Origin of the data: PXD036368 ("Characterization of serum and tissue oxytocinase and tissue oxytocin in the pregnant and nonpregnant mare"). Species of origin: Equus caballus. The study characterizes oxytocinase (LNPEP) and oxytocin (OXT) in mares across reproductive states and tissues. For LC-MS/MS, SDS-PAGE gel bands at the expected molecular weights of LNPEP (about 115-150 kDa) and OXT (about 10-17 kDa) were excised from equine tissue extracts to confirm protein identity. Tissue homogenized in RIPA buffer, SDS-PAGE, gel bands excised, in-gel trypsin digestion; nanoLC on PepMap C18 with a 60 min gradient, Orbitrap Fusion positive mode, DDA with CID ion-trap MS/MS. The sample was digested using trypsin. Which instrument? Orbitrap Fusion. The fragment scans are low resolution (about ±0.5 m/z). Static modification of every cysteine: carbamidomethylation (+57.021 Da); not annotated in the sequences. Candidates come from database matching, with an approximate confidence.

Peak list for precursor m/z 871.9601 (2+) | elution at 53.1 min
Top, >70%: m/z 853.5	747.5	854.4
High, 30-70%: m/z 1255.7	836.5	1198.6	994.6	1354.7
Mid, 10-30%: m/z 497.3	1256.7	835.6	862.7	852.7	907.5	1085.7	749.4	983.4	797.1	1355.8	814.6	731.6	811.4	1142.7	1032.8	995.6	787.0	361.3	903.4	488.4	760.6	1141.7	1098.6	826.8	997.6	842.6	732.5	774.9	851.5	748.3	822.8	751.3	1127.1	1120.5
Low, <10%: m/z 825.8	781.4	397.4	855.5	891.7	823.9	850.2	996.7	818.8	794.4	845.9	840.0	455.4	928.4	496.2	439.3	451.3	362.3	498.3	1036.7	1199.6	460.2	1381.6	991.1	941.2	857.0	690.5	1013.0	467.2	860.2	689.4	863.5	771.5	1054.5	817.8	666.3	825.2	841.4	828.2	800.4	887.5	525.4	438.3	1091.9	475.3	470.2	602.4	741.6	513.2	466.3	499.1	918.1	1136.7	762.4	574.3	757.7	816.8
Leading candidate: GIAFVGGFSFADVLGSAK [0.99]
Calculated mass: 1741.9039 Da
Backbone bonds with an ion: 12 of 17
Organism: Equus caballus
Precursor neutral mass: 1741.906 Da
Peak labels:
m/z 361.3: a4
m/z 460.2: a5
m/z 470.2: b5-H2O
m/z 475.3: y5
m/z 488.4: b5
m/z 602.4: b7
m/z 689.4: y7
m/z 749.4: b8
m/z 751.3: y15++
m/z 787.0: y16++
m/z 836.5: b9
m/z 907.5: y9
m/z 983.4: b10
m/z 994.6: y10
m/z 995.6: y10 M+1
m/z 1054.5: b11
m/z 1141.7: y11
m/z 1198.6: y12
m/z 1199.6: y12 M+1
m/z 1255.7: y13
m/z 1256.7: y13 M+1
m/z 1354.7: y14
m/z 1355.8: y14 M+1
m/z 1381.6: b14